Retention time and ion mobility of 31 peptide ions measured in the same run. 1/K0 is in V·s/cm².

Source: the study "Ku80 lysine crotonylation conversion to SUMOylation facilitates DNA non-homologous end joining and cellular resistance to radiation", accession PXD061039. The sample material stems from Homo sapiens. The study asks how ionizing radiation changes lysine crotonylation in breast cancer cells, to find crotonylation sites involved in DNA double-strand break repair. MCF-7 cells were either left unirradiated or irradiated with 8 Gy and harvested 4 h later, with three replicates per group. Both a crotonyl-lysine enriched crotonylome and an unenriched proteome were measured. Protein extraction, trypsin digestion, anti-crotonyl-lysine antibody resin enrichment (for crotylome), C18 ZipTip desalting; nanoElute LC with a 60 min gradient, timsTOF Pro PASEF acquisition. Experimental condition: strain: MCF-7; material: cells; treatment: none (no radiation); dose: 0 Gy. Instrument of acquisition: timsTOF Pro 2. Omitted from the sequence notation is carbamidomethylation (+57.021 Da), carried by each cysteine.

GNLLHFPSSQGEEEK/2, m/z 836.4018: 24.6 min, 1/K0 1.067
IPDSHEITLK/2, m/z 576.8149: 15.6 min, 1/K0 0.894
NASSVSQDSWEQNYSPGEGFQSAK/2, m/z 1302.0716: 37.0 min, 1/K0 1.258
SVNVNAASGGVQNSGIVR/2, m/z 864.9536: 23.3 min, 1/K0 1.099
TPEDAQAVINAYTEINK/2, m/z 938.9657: 52.2 min, 1/K0 1.144
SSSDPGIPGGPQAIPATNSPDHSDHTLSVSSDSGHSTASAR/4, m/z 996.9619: 27.2 min, 1/K0 1.152
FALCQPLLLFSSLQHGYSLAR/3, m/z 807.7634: 82.2 min, 1/K0 1.074
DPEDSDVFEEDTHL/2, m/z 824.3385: 48.2 min, 1/K0 1.053
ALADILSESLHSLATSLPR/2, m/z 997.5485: 84.9 min, 1/K0 1.268
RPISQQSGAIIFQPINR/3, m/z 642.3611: 35.4 min, 1/K0 0.953
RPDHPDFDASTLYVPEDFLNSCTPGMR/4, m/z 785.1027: 66.5 min, 1/K0 0.956
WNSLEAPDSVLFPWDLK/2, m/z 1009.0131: 82.2 min, 1/K0 1.185
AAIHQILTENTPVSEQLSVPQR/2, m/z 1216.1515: 44.4 min, 1/K0 1.305
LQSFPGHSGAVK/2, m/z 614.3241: 7.8 min, 1/K0 0.952
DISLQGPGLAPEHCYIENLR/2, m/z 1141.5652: 54.6 min, 1/K0 1.246
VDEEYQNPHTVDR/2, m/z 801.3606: 7.0 min, 1/K0 1.041
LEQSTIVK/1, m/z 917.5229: 8.1 min, 1/K0 1.106
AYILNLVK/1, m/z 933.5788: 43.4 min, 1/K0 1.128
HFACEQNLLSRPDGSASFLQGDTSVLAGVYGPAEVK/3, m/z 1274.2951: 67.4 min, 1/K0 1.142
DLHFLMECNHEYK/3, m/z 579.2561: 30.9 min, 1/K0 0.883
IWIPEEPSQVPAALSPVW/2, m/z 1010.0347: 85.8 min, 1/K0 1.204
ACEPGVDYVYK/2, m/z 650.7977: 22.9 min, 1/K0 0.941
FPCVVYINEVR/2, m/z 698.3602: 50.6 min, 1/K0 1.014
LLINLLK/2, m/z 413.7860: 53.0 min, 1/K0 0.789
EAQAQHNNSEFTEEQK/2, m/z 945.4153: 5.3 min, 1/K0 1.119
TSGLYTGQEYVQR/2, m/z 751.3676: 20.7 min, 1/K0 1.016
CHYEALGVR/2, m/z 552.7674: 8.3 min, 1/K0 0.896
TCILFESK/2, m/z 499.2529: 25.0 min, 1/K0 0.853
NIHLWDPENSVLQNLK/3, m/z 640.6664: 62.8 min, 1/K0 0.866
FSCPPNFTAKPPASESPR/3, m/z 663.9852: 24.3 min, 1/K0 0.887
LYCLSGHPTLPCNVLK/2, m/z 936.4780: 43.9 min, 1/K0 1.158